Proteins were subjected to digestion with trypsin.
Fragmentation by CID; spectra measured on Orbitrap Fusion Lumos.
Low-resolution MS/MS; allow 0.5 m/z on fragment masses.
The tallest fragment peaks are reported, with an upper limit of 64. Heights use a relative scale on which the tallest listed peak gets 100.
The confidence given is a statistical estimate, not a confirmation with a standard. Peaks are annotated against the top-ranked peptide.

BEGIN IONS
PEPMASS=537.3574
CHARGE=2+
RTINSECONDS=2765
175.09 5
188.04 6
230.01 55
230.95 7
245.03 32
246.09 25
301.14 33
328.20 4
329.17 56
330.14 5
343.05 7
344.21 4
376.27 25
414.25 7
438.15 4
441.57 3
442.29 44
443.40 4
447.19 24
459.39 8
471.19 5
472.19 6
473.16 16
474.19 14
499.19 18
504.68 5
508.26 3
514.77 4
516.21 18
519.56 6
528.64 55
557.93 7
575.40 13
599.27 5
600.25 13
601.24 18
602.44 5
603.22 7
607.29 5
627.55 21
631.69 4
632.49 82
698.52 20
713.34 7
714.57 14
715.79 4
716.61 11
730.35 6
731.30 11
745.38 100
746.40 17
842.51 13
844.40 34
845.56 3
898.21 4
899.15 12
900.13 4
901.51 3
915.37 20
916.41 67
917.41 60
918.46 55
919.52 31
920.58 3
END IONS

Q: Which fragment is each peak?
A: 376.27 y1; 447.19 y2; 575.40 y4; 632.49 y5; 731.30 y6; 343.05 b1; 442.29 b2; 499.19 b3; 627.55 b5; 698.52 b6; 714.57 y6-17; 414.25 a2; 528.64 prec-18^2; 443.40 b2 isotope

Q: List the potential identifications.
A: [+229.1629]-LVGAGAK[+229.1629]
Posterior probability: 98%

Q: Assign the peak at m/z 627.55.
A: m/z 627.55 corresponds to b5, i.e. the first 5 residues (LVGAG), charge 1+.

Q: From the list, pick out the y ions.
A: y1, y2, y4, y5 and y6.

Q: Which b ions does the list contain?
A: b1, b2, b3, b5 and b6.

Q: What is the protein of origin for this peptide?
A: Sulfide:quinone oxidoreductase, mitochondrial (Sqor, Q9R112), residues 88 to 94.